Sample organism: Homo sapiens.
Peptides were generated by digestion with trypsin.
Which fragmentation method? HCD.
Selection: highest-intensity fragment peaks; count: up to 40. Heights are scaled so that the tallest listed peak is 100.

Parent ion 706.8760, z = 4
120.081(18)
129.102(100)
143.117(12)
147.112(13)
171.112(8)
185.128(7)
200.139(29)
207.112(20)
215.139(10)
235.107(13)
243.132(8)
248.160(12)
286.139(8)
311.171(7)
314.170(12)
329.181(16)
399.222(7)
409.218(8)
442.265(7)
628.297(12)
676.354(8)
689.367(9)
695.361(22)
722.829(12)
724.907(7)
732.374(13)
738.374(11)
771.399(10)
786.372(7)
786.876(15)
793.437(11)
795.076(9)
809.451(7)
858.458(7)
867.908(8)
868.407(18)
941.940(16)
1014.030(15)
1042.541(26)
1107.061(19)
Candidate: AKELAVEGPSQEHSRPFSVEALTLTK (90%)
Molecular formula: C124H202N34O41; Monoisotopic mass: 2823.4767 Da; Mass error: -0.6 ppm; From protein: Golgi-associated RAB2 interactor protein 5B (GARIN5B, Q8N5Q1); Order taken from the database: A1-K2, P9-E12, S14-L24
Fragment assignments:
| m/z | ion |
|---|---|
| 147.112 | y1 |
| 248.160 | y2 |
| 724.907 | y13^2 |
| 793.437 | y14^2 |
| 1014.030 | y18^2 |
| 676.354 | y18^3 |
| 1042.541 | y19^2 |
| 695.361 | y19^3 |
| 1107.061 | y20^2 |
| 738.374 | y20^3 |
| 771.399 | y21^3 |
| 795.076 | y22^3 |
| 200.139 | b2 |
| 329.181 | b3 |
| 442.265 | b4 |
| 129.102 | y1-H2O |
| 311.171 | b3-H2O |
| 143.117 | internal AV-CO |
| 171.112 | internal AV |
| 185.128 | internal LA |
| 207.112 | internal FS-CO |
| 215.139 | internal LT |
| 235.107 | internal FS |
| 243.132 | internal EL |
| 286.139 | internal VEG |
| 314.170 | internal ELA |
| 120.081 | immonium F |